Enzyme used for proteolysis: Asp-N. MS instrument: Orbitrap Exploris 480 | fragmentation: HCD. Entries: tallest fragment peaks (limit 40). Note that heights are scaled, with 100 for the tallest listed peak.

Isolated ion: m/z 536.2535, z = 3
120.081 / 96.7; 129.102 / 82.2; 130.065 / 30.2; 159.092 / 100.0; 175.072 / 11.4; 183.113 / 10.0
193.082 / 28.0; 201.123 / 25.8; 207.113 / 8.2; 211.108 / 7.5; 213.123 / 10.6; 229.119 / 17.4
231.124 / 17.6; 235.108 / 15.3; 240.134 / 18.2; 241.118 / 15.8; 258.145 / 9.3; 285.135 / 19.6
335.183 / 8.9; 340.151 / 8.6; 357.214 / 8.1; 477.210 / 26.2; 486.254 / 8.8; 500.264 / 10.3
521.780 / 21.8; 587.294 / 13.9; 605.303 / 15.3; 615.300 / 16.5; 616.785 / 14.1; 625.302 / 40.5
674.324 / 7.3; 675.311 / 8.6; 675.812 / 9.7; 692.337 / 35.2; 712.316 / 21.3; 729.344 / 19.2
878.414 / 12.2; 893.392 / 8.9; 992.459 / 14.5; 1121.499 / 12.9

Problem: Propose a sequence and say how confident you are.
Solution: KEVEENWSKHFSS [secure]

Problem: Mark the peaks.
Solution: 193.082 (y(2)) | 340.151 (y(3)) | 477.210 (y(4)) | 605.303 (y(5)) | 692.337 (y(6)) | 878.414 (y(7)) | 992.459 (y(8)) | 1121.499 (y(9)) | 675.311 (y(11) 2+) | 258.145 (b(2)) | 357.214 (b(3)) | 486.254 (b(4)) | 615.300 (b(5)) | 729.344 (b(6)) | 175.072 (y(2)-H2O) | 587.294 (y(5)-H2O) | 674.324 (y(6)-H2O) | 240.134 (b(2)-H2O) | 241.118 (b(2)-NH3) | 712.316 (b(6)-NH3) | 625.302 (b(10)-H2O 2+) | 201.123 (EV-CO internal) | 207.113 (FS-CO internal) | 211.108 (EV-H2O internal) | 229.119 (EV internal) | 235.108 (FS internal) | 285.135 (HF internal) | 500.264 (SKHF internal) | 120.081 (imm. F) | 159.092 (imm. W) | 675.812 (y(11) 2+ iso1)

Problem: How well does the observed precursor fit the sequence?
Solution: m/z calculated: 536.2547. Resulting error: -2.3 ppm.

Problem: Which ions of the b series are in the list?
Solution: b2, b3, b4, b5 and b6.

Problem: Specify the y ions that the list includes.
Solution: y2, y3, y4, y5, y6, y7, y8, y9 and y11.